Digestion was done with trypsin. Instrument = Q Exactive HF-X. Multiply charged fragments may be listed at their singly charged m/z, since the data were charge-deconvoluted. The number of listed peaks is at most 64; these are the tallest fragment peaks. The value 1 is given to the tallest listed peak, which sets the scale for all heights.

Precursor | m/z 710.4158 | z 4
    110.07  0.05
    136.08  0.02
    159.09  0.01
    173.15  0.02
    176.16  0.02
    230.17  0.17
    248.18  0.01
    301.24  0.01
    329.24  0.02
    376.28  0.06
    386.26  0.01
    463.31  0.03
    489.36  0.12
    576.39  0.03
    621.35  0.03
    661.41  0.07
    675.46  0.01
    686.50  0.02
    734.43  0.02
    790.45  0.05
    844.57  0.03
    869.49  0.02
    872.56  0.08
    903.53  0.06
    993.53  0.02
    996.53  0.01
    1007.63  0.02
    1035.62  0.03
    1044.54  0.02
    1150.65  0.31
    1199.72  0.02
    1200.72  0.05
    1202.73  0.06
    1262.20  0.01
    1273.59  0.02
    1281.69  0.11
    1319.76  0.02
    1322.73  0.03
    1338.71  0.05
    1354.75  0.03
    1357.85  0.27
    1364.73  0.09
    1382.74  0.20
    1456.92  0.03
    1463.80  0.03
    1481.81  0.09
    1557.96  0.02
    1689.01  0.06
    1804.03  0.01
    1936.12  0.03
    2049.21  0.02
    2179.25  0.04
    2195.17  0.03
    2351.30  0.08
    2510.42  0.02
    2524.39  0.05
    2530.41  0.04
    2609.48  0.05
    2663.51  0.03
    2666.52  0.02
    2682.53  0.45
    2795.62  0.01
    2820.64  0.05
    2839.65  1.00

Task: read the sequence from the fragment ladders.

Precursor: m/z 710.4158; charge: 4+; neutral mass: 2837.634 Da.

y ladder, starting at 19.018 for water plus a proton, read from the C-terminus:
y1 376.28: +357.26 = K(+229.16)
y2 489.36: +113.08 = L/I
y4 661.41: +172.05 = a gap consistent with D + G
y5 790.45: +129.04 = E
y6 903.53: +113.08 = L/I
y8 1357.85: +454.32 = a gap consistent with K(+229.16) + P
y9 1456.92: +99.07 = V
y10 1557.96: +101.04 = T
y11 1689.01: +131.05 = M
y12 1804.03: +115.02 = D
y 2510.42: +706.39 = residues left unassigned
Interval from the last y ion to the full peptide (MH+): 328.22 = V with the terminal +229.16

The b ions, taken from the N-terminus, build up from a proton (1.007):
b1 329.24: +328.23 = V with the terminal +229.16
b2 686.50: +357.26 = K(+229.16)
b 872.56: +186.06 = a gap consistent with W, or A + D, or E + G
b 1035.62: +163.06 = Y
b 1150.65: +115.03 = D
b 1281.69: +131.04 = M
b 1382.74: +101.05 = T
b 1481.81: +99.07 = V
b 1936.12: +454.31 = a gap consistent with K(+229.16) + P
b 2049.21: +113.09 = L/I

From these steps alone: [+229.1629]-VK[+229.1629][gap 186.06]YDMTV[gap 454.31]LE[gap 172.05]LK[+229.1629]. L = Leu or Ile.

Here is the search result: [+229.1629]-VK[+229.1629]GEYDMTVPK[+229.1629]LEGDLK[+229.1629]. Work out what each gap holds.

- GE: calculated 186.064, observed 186.06
- PK[+229.1629]: calculated 454.311, observed 454.31
- GD: calculated 172.048, observed 172.05
Peptide mass: 2837.638 Da (calculated).

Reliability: very high
Peak assignments: immonium Y = 136.08; whole tag = 230.17; a1 = 301.24; b1 = 329.24; y1 = 376.28; y2 = 489.36; y4 = 661.41; b2 = 686.50; y5 = 790.45; a4 = 844.57; PK[+229.1629]LEGD internal = 869.49; b4 = 872.56; y6 = 903.53; a5 = 1007.63; b5 = 1035.62; b6 = 1150.65; b7 = 1281.69; a8 = 1354.75; y8 = 1357.85; b8-H2O = 1364.73; b8 = 1382.74; y9 = 1456.92; b9-H2O = 1463.80; b9 = 1481.81; y10 = 1557.96; y11 = 1689.01; y12 = 1804.03; b11 = 1936.12; b12 = 2049.21; y16 = 2510.42